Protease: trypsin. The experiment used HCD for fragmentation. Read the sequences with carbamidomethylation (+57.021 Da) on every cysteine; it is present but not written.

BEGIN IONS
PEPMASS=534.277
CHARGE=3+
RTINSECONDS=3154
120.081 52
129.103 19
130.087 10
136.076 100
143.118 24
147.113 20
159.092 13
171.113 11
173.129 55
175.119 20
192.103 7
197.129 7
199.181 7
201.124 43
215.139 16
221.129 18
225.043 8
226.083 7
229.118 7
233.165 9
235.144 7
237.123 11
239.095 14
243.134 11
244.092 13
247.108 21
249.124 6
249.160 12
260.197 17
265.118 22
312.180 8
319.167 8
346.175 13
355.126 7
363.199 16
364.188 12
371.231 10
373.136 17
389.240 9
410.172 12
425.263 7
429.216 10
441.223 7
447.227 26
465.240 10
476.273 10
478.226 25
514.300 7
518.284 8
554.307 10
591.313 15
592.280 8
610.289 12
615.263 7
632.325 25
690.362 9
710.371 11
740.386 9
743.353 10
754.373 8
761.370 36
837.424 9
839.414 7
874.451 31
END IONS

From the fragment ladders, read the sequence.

Since the precursor at m/z 534.277 has charge 3+, its neutral mass is 1599.809 Da.

y-ion ladder, read starting at the C-terminus, from H2O plus a proton (19.018):
y1 147.113: +128.095 = K
y2 260.197: +113.084 = L/I
y3 389.240: +129.043 = E
y4 518.284: +129.044 = E
y5 632.325: +114.041 = N
y6 761.370: +129.045 = E
y7 874.451: +113.081 = L/I
Remaining mass between the last y ion and MH+: 726.37 = a gap, not read here

Beginning at a proton (1.007), read the b ions from the N-terminus:
b2 201.124: +200.117 = a gap consistent with L/I + S, or T + V
b3 364.188: +163.064 = Y
b4 465.240: +101.052 = T

Across the two ladders, b 465.240 to the complement of y 874.451: 262.13 = a gap consistent with V + Y

The steps fix [gap 200.117]YT[gap 262.13]LENEELK, where a mass stands for residues that they leave open. Leu and Ile weigh the same, so both are written L.

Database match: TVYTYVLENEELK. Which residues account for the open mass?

TV accounts for the 200.117 gap (calc. 200.116).
YV accounts for the 262.13 gap (calc. 262.132).
The peptide's calculated mass is 1599.803 Da.

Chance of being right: 99%
Fragment annotation: y1-H2O at 129.103, y1-NH3 at 130.087, Y immonium at 136.076, y1 at 147.113, a2 at 173.129, b2 at 201.124, internal LE-CO at 215.139, internal EN-H2O at 226.083, internal YT-CO at 237.123, internal LE at 243.134, internal EN at 244.092, internal YT-H2O at 247.108, y2 at 260.197, internal YT at 265.118, b3-H2O at 346.175, internal ENE-H2O at 355.126, b3 at 364.188, y3-H2O at 371.231, internal ENE at 373.136, y3 at 389.240, y7-NH3++ at 429.216, b4-H2O at 447.227, b4 at 465.240, y4 at 518.284, b5-H2O at 610.289, y5 at 632.325, y6-H2O at 743.353, y6 at 761.370, y7 at 874.451